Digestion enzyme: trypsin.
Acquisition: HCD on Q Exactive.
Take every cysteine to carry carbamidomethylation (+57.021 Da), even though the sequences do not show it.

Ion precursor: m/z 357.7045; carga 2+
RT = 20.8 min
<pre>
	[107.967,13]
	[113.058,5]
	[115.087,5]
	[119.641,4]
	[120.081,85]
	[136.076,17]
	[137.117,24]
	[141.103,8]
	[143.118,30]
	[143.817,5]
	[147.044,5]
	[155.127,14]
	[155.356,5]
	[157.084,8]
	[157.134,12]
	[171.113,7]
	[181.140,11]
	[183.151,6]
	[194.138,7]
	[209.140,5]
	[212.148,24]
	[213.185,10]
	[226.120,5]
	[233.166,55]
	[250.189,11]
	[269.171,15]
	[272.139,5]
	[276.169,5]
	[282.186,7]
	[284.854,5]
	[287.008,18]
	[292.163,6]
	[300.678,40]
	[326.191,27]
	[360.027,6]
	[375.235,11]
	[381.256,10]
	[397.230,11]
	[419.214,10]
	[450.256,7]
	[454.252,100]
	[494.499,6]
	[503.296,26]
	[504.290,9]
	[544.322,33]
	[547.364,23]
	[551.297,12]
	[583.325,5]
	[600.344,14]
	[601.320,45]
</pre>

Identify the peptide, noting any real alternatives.
LFGAGGGK[+8.0142]
Estimated confidence: 99%

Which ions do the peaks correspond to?
y6 = 454.25; imm(F) = 120.08; a2 = 233.17; y7 = 601.32; y4 = 326.19; y1-H2O = 137.12; y2 = 212.15; y3 = 269.17; y1 = 155.13; y5 = 397.23; y2-H2O = 194.14